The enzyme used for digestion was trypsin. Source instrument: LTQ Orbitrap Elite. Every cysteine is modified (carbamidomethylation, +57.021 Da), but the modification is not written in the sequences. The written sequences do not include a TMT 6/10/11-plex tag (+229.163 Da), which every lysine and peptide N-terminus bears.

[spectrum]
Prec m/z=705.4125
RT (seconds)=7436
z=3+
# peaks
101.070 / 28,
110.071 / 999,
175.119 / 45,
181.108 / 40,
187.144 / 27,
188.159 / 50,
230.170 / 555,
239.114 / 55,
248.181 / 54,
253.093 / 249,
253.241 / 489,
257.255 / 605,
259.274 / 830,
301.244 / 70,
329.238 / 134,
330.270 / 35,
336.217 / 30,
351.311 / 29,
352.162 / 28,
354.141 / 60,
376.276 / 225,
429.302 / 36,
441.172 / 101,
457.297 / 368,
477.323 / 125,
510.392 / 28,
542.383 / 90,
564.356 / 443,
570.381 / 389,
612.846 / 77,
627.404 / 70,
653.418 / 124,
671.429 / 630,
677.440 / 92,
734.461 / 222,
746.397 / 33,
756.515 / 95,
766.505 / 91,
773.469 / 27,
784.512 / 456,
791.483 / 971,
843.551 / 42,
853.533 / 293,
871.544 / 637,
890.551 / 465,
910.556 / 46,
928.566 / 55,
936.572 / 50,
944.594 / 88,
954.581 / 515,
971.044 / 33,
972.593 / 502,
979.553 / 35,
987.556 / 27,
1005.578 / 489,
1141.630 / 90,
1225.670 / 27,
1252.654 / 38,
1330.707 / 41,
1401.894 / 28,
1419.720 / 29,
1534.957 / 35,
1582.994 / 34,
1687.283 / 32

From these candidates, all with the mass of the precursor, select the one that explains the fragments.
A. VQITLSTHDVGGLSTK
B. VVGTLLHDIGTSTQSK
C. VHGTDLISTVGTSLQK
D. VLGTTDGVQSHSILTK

(A)
Matched b and y ions: 17 for A, 2 for B, 2 for C and 3 for D.

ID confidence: 99%
Ion assignments: 376.276 y(1) +K, 477.323 y(2) +T, 564.356 y(3) +S, 677.440 y(4) +L, 734.461 y(5) +G, 791.483 y(6) +G, 890.551 y(7) +V, 1005.578 y(8) +D, 1330.707 y(11) +STH, 329.238 b(1) +V, 457.297 b(2) +Q, 570.381 b(3) +I, 671.429 b(4) +T, 784.512 b(5) +L, 871.544 b(6) +S, 972.593 b(7) +T, 612.846 b(9)^2 +HD, 773.469 y(6)-18, 1225.670 y(10)-18, 653.418 b(4)-18, 766.505 b(5)-18, 853.533 b(6)-18, 954.581 b(7)-18, 301.244 a(1), 429.302 a(2), 542.383 a(3), 756.515 a(5), 843.551 a(6), 944.594 a(7), 239.114 internal-TH, 253.093 internal-HD, 352.162 internal-HDV, 354.141 internal-THD, 441.172 internal-STHD, 101.070 Imm-Q, 110.071 Imm-H, 230.170 whole tag